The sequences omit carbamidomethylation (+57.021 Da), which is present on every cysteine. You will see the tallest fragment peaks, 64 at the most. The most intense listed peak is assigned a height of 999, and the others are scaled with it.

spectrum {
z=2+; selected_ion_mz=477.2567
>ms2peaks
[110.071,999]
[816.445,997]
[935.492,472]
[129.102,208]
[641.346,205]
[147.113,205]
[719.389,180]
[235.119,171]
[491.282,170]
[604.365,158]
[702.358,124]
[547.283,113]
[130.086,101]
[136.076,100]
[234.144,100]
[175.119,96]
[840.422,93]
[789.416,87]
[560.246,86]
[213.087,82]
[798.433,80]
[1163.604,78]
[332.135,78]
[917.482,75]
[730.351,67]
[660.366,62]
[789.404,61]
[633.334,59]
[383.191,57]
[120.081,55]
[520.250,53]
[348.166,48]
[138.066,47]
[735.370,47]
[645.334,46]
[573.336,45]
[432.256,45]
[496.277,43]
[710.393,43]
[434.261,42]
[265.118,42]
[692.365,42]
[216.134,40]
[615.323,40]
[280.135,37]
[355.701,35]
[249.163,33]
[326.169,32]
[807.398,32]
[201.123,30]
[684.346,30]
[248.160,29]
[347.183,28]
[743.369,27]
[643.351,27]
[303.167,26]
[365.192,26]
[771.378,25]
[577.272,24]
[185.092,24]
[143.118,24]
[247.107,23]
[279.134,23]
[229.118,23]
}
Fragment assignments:
H immonium 110.07
y1-H2O 129.10
y1-NH3 130.09
y1 147.11
internal-PD-CO 185.09
internal-IS 201.12
internal-PD 213.09
y2-H2O 216.13
internal-DI 229.12
y2 234.14
b2 235.12
y3-H2O 303.17
internal-PDI 326.17
b3-H2O 332.14
internal-PDIG 383.19
y4 434.26
y5 491.28
internal-PDIGI 496.28
b5 520.25
y6 604.37
b6-H2O 615.32
b6 633.33
b7-H2O 702.36
y7 719.39
y8-H2O 798.43
b8 807.40
y8 816.45
Suggested sequence: HPDIGISSK
Reliability: 0.99
PTMs: none; Monoisotopic mass: 952.4978 Da; Intensity explained: 63%; Backbone bonds with an ion: 8 of 8; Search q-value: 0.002; Cleavage: one end was not made by the enzyme

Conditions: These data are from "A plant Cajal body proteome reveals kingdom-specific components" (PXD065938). The sample was taken from Nicotiana benthamiana. Conditions of this sample: material: leaf nuclear fractions and isolated Cajal bodies; extract: fluorescence-activated sorted nuclei and particles, crosslink reversed; method: label-free, Orbitrap Exploris 480, top20 HCD; pooled peak list. Proteolysis: trypsin. Fragments with a clear isotope pattern were recalculated as singly charged ions.